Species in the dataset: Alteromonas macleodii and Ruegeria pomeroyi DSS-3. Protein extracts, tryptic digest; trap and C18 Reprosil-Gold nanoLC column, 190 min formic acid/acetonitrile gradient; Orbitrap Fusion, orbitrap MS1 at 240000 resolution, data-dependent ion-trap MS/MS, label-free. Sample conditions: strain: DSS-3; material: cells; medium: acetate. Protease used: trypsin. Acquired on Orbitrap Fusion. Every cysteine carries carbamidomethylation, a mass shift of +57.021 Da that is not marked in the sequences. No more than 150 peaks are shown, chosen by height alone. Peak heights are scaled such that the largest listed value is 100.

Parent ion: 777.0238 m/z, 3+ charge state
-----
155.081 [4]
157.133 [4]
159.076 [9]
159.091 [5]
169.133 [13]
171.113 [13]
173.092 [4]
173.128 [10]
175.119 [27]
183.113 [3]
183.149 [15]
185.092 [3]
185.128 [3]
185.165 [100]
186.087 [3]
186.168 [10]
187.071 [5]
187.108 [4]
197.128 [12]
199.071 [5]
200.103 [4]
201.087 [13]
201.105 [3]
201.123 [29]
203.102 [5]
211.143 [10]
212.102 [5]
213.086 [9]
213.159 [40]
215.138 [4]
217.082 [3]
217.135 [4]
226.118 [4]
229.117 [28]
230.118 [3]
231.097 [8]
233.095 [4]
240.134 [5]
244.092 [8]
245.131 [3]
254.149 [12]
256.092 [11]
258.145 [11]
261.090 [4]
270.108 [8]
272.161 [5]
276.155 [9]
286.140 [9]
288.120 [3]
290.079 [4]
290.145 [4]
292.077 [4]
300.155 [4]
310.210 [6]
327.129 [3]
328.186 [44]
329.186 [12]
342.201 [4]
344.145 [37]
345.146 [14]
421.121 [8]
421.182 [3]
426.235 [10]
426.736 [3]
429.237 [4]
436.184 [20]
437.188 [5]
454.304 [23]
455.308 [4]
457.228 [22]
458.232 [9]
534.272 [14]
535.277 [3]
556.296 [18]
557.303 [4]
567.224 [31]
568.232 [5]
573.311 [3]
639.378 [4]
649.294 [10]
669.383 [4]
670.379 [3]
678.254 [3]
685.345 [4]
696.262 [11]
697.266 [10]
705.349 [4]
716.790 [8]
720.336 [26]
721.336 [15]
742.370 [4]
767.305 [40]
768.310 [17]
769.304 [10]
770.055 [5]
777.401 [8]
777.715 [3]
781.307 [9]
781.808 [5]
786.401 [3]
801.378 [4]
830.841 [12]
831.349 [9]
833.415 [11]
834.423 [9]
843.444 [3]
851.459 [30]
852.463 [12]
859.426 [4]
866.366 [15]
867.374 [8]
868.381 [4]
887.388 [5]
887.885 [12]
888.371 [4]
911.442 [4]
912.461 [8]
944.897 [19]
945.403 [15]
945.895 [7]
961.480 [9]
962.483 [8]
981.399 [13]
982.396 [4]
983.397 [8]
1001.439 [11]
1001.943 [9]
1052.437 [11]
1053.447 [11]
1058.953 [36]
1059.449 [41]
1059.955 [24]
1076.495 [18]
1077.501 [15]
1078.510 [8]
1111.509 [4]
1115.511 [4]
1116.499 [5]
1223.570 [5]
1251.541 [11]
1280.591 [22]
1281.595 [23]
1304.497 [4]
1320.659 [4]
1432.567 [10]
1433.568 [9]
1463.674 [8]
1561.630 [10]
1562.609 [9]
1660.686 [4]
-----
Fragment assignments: internal AT-H2O at 155.08; internal EG-CO at 159.08; internal VA at 171.11; internal AT at 173.09; a(2) at 185.17; a(2) iso1 at 186.17; internal EG at 187.07; internal AE at 201.09; internal ID-CO at 201.12; b(2) at 213.16; internal ID at 229.12; internal ID iso1 at 230.12; internal EM-CO at 233.10; y(2)-H2O at 258.15; internal EM at 261.09; y(2) at 276.16; internal VEG at 286.14; internal CE at 290.08; internal MC at 292.08; internal VAE at 300.16; b(3) at 328.19; b(3) iso1 at 329.19; internal IDL at 342.20; internal DLD at 344.15; internal DLD iso1 at 345.15; internal EMC at 421.12; y(3) at 436.18; y(3) iso1 at 437.19; internal IDLD at 457.23; internal IDLD iso1 at 458.23; b(5) at 556.30; b(5) iso1 at 557.30; y(4) at 567.22; y(4) iso1 at 568.23; b(6) at 669.38; y(5)-H2O at 678.25; y(5) at 696.26; y(5) iso1 at 697.27; y(13)++ at 716.79; y(6) at 767.31; y(6) iso1 at 768.31; y(14)++ at 781.31; y(14)++ iso1 at 781.81; y(15)++ at 830.84; y(15)++ iso1 at 831.35; y(7) at 866.37; y(7) iso1 at 867.37; y(7) iso2 at 868.38; y(16)++ at 887.39; y(17)++ at 944.90; y(17)++ iso1 at 945.40; y(8) at 981.40; y(8) iso1 at 982.40; y(18)++ at 1001.44; y(18)++ iso1 at 1001.94; y(9) at 1052.44; y(9) iso1 at 1053.45; y(19)++ at 1058.95; y(19)++ iso1 at 1059.45; y(19)++ iso2 at 1059.96; y(11) at 1304.50; y(13) at 1432.57; y(13) iso1 at 1433.57; b(14) at 1463.67; y(15) at 1660.69
Peptide: VIDLDLVEGATEADVAEMCEK, carrying a sodium ion in place of a proton (+21.982 Da) at an undetermined site
Confidence: very likely
Organism: Ruegeria pomeroyi